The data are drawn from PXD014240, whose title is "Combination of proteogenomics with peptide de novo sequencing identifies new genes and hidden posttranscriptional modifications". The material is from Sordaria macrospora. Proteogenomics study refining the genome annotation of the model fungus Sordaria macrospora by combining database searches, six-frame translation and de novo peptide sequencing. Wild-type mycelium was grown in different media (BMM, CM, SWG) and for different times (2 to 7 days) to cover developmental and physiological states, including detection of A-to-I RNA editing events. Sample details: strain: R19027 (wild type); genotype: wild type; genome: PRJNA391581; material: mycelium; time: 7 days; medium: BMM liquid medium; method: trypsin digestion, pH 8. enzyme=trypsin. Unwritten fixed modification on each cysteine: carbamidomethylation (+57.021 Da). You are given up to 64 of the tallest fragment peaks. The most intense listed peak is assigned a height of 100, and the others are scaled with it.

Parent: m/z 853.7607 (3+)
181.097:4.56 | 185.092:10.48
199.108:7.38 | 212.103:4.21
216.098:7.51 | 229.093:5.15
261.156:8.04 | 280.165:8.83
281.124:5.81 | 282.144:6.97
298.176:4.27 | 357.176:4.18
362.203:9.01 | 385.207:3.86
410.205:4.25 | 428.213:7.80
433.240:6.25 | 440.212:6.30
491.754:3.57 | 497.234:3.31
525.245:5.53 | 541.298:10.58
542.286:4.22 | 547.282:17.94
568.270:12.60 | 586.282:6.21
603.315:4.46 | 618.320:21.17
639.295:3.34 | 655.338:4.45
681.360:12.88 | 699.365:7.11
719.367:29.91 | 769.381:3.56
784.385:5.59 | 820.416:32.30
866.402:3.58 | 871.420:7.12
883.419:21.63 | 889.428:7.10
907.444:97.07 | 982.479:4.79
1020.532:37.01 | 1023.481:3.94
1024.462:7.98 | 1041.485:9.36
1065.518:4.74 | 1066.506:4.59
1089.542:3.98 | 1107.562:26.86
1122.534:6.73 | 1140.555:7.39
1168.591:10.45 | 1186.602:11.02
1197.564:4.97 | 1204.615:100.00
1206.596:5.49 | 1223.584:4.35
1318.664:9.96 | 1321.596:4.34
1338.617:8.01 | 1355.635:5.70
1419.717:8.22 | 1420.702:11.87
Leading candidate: GTPTTGAINNNVTNPSLSTTANATNK
Probability: 0.99
Modified residues: none | Molecular formula: C104H175N33O42 | Error: +1.2 ppm | Backbone bonds with an ion: 17 of 25 | Organism: Sordaria macrospora | Neutral mass: 2558.260 Da | Order not fixed by the main ion series: G1-T4, T5-A7, N25-K26
What each peak is: 181.097 is int. TP-H2O | 185.092 is int. PS | 199.108 is int. TP | 212.103 is int. NP | 216.098 is int. TN | 229.093 is int. NN | 261.156 is y2 | 280.165 is int. PSL-H2O | 298.176 is int. PSL | 357.176 is b4 | 362.203 is y3 | 385.207 is int. PSLS | 428.213 is int. PTTGA | 433.240 is y4 | 440.212 is b5-H2O | 497.234 is b6-H2O | 541.298 is int. PTTGAI | 547.282 is y5 | 568.270 is b7-H2O | 586.282 is b7 | 618.320 is y6 | 681.360 is b8-H2O | 699.365 is b8 | 719.367 is y7 | 820.416 is y8 | 889.428 is y9-H2O | 907.444 is y9 | 1020.532 is y10 | 1023.481 is b11-H2O | 1024.462 is b11-NH3 | 1041.485 is b11 | 1089.542 is y11-H2O | 1107.562 is y11 | 1140.555 is b12 | 1186.602 is y12-H2O | 1204.615 is y12 | 1318.664 is y13 | 1338.617 is b14-NH3 | 1419.717 is y14